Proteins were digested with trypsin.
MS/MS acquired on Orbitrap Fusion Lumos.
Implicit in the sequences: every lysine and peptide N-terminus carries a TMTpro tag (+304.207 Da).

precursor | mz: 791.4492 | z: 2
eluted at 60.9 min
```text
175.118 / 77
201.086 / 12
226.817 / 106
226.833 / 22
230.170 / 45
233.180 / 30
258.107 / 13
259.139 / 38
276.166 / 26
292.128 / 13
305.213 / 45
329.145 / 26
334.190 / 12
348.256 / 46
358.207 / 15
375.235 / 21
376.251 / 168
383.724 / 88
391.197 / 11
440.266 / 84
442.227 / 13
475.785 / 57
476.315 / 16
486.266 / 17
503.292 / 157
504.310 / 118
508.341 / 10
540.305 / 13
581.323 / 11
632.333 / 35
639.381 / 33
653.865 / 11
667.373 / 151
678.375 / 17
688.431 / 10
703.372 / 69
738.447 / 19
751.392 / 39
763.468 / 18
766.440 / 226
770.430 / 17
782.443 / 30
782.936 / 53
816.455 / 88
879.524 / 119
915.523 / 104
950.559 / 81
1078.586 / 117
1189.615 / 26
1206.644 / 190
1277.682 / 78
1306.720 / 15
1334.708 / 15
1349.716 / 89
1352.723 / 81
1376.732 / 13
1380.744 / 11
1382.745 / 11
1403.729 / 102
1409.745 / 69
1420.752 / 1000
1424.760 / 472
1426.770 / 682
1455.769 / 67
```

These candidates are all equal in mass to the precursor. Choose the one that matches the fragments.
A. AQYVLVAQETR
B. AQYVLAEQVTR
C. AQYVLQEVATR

Answer: B

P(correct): 99%
Assignments: y1 at 175.118; y2 at 276.166; y3 at 375.235; y4 at 503.292; y5 at 632.333; y6 at 703.372; y7 at 816.455; y8 at 915.523; y9 at 1078.586; y10 at 1206.644; b1 at 376.251; b2 at 504.310; b3 at 667.373; b4 at 766.440; b5 at 879.524; b6 at 950.559; b9 at 1306.720; y2-17 at 259.139; y3-17 at 358.207; y4-17 at 486.266; y10-17 at 1189.615; a1 at 348.256; a2 at 476.315; a3 at 639.381; a4 at 738.447; precursor-18(2+) at 782.443; precursor-17(2+) at 782.936; int AEQ at 329.145; int QYV at 391.197; int LAEQ at 442.227; cleaved tag at 305.213